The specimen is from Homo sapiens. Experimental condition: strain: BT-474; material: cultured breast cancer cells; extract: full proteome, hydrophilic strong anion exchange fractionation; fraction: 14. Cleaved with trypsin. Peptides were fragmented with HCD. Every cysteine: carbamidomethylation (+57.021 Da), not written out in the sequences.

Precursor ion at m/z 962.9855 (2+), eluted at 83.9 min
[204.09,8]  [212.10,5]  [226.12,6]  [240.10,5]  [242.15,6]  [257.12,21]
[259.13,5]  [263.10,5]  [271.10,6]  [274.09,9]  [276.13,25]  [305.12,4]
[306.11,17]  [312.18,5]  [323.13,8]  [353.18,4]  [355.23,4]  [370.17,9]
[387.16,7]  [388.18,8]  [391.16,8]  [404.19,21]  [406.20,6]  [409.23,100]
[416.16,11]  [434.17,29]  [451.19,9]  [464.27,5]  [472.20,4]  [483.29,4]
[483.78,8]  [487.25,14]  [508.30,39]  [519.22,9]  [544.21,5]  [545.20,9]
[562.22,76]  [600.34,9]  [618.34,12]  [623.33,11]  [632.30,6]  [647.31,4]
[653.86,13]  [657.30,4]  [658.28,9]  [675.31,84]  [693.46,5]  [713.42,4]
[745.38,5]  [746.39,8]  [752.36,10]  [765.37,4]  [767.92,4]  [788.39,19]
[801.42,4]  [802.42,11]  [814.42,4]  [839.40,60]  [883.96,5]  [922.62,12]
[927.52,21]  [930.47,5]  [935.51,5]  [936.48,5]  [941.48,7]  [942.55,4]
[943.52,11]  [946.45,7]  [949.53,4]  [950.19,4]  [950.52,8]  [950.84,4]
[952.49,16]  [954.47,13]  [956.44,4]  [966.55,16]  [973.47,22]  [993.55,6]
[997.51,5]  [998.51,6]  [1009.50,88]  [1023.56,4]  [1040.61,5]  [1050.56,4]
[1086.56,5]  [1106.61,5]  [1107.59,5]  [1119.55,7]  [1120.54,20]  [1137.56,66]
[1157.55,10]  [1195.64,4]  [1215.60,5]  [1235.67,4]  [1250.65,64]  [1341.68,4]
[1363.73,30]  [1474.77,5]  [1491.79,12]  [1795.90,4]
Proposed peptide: [Carbamyl]-DFQQLLQGISEDVPHR (0.90)
Mass error: +6.5 ppm
Explained intensity: 69%
Backbone bonds with an ion: 14 of 15
Species: Homo sapiens
Neutral mass: 1923.956 Da
Residues whose order the peaks leave open: H15-R16
Assigned peaks:
y(2): 312.18
y(3): 409.23
y(4): 508.30
y(5): 623.33
y(6): 752.36
y(7): 839.40
y(8): 952.49
y(9): 1009.50
y(10): 1137.56
y(11): 1250.65
y(12): 1363.73
y(13): 1491.79
y(15)²⁺: 883.96
b(2): 306.11
b(3): 434.17
b(4): 562.22
b(5): 675.31
b(6): 788.39
b(8): 973.47
b(9): 1086.56
y(10)-H2O: 1119.55
y(10)-NH3: 1120.54
y(13)-NH3: 1474.77
y(14)-H2O²⁺: 801.42
b(3)-H2O: 416.16
b(4)-H2O: 544.21
b(4)-NH3: 545.20
b(5)-H2O: 657.30
b(5)-NH3: 658.28
b(8)-NH3: 956.44
a(5): 647.31
precursor-NH3²⁺: 954.47
int(QL): 242.15
int(QQ): 257.12
int(FQ): 276.13
int(QLL): 355.23
int(FQQ): 404.19
int(QQLL): 483.29